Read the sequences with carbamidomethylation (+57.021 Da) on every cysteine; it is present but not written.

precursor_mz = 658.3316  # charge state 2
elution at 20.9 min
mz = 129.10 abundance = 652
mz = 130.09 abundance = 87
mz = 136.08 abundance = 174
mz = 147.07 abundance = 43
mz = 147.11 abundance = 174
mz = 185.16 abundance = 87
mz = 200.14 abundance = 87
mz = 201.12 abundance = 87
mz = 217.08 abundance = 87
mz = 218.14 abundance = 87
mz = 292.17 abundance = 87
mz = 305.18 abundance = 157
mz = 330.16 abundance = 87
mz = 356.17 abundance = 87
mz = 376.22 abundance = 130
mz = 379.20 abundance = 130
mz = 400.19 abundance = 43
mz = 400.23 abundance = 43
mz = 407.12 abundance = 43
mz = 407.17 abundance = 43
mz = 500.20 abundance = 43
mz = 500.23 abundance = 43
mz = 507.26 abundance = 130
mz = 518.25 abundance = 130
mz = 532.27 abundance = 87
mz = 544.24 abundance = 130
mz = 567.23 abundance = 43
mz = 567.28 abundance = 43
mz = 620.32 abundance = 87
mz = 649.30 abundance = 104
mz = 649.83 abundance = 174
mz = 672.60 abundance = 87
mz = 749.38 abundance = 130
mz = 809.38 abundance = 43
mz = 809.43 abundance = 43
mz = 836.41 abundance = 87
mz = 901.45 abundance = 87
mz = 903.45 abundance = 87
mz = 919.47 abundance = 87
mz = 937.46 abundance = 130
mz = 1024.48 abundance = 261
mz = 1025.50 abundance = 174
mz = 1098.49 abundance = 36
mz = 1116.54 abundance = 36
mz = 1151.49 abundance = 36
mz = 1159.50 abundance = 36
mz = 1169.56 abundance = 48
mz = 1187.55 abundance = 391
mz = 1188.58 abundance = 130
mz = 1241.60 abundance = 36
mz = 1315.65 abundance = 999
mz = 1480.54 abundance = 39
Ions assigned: 147.11 -> y1 +K, 305.18 -> y3 +SA, 376.22 -> y4 +A, 507.26 -> y5 +M, 749.38 -> y7 +EL, 836.41 -> y8 +S, 937.46 -> y9 +T, 1024.48 -> y10 +S, 1187.55 -> y11 +Y, 292.17 -> b2 +KY, 379.20 -> b3 +S, 567.28 -> b5 +TS, 1169.56 -> b11, 129.10 -> y1-H2O, 200.14 -> y2-H2O, 201.12 -> y2-NH3, 919.47 -> y9-H2O, 649.83 -> parent-NH3++, 1315.65 -> parent, 136.08 -> imm Y
Sequence: KYSTSELMASAK [near certain, 99%]
PTMs: none; Chemical formula: C56H94N14O20S; Precursor mass error: -0.2 ppm; Intensity explained: 65%; Backbone bonds with an ion: 9 of 11; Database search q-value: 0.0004; From protein: Nodulin-related protein 1-like (LOC101494085, A0A1S2YIQ0); Location: 10-21; Protein's organism: Cicer arietinum; Precursor neutral mass: 1314.649 Da; Stretches of unproven order: E6-L7, S10-A11

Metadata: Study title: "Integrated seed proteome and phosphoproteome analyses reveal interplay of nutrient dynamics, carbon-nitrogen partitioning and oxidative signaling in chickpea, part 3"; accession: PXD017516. The sample comes from Cicer arietinum. Protease used: trypsin. The mass spectrometer was TripleTOF 6600.